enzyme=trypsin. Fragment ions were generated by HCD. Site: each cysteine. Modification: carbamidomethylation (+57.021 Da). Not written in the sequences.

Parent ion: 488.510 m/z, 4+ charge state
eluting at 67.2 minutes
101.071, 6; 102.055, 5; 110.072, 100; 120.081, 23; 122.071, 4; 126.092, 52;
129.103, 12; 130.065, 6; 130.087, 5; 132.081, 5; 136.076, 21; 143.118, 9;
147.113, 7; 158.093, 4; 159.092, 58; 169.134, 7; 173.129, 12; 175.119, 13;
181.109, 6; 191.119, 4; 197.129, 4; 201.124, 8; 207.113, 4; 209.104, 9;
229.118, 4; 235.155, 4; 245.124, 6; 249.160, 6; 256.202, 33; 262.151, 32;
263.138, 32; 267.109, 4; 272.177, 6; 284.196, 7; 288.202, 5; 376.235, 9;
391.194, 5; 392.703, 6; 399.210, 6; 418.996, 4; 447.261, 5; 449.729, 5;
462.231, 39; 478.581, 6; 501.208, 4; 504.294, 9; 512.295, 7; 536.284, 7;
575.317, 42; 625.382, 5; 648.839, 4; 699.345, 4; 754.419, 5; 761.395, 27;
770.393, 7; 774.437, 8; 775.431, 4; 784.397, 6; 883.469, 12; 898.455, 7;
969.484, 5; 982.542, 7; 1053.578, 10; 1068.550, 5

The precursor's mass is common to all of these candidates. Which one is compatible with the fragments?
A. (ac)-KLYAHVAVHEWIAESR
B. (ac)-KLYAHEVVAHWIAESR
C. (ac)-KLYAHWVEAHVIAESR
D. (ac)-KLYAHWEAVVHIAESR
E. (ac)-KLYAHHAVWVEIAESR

Result: B, (ac)-KLYAHEVVAHWIAESR. Counting the matched b and y ions gives 11 for A, 19 for B, 9 for C, 9 for D and 9 for E.

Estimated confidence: confident
Peaks accounted for:
175.119 → y1
262.151 → y2
391.194 → y3
462.231 → y4
575.317 → y5
761.395 → y6
898.455 → y7
449.729 → y7(2+)
969.484 → y8
1068.550 → y9
648.839 → y11(2+)
478.581 → y12(3+)
284.196 → b2
447.261 → b3
784.397 → b6
392.703 → b6(2+)
883.469 → b7
982.542 → b8
1053.578 → b9
158.093 → y1-NH3
245.124 → y2-NH3
143.118 → a1
256.202 → a2
181.109 → AH-CO internal
201.124 → EV-CO internal
209.104 → AH internal
229.118 → EV internal
267.109 → HE internal
501.208 → YAHE internal
102.055 → imm(E)
110.072 → imm(H)
136.076 → imm(Y)
159.092 → imm(W)